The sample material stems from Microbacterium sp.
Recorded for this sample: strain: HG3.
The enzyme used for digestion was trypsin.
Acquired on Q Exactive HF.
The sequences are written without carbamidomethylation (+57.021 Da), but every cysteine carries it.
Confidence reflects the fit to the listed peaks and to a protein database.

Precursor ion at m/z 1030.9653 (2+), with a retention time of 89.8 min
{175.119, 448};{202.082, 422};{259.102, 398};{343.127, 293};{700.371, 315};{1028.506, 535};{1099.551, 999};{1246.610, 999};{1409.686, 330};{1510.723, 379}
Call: SNGEYTYFAADAAYYLNK (confidence 90%)
Mass error: -0.1 ppm; Share of listed intensity explained: 86%; Bonds covered: 8 of 17; Observed mass: 2059.916 Da
Ions assigned:
y5+	700.371
y9+	1028.506
y10+ +A	1099.551
y11+ +F	1246.610
y12+ +Y	1409.686
y13+ +T	1510.723
b2+ +SN	202.082
b3+ +G	259.102